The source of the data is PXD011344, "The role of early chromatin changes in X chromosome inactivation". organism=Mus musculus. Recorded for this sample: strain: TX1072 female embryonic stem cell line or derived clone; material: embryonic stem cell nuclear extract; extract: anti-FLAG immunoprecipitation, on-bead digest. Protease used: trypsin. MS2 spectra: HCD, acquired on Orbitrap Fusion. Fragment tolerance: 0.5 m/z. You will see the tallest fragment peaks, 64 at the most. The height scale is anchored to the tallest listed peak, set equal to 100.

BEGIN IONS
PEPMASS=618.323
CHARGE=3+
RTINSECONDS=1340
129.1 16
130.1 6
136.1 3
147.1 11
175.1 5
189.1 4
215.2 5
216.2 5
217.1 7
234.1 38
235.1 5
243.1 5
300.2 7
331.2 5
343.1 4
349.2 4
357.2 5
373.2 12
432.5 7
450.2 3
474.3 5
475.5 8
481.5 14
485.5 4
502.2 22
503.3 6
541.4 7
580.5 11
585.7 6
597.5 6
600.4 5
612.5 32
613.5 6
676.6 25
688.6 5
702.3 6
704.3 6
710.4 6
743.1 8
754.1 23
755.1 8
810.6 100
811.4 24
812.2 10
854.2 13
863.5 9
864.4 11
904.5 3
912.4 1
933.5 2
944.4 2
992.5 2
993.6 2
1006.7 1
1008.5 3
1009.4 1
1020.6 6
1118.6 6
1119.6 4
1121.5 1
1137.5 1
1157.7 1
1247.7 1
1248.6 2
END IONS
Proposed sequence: RTDEPPPRPLPFTDSK [almost certain]
Calculated monoisotopic mass: 1851.9479 Da; Bonds covered: 10 of 15; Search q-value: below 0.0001; Precursor neutral mass: 1851.947 Da; Order not shown by the fragments: R1-D3, P7-R8, P9-L10, P11-F12
Fragment ions:
129.1 → a1 or y1-H2O
147.1 → y1
175.1 → y3²⁺
216.2 → y2-H2O
217.1 → y2-NH3
234.1 → y2
300.2 → b5²⁺
331.2 → y3-H2O
349.2 → y3
373.2 → b3
450.2 → y4
474.3 → a4
475.5 → b8²⁺
502.2 → b4
503.3 → b4 isotope
580.5 → b10²⁺
612.5 → parent-H2O³⁺
676.6 → y12²⁺
810.6 → b14²⁺
854.2 → b15²⁺
904.5 → y8
1157.7 → y10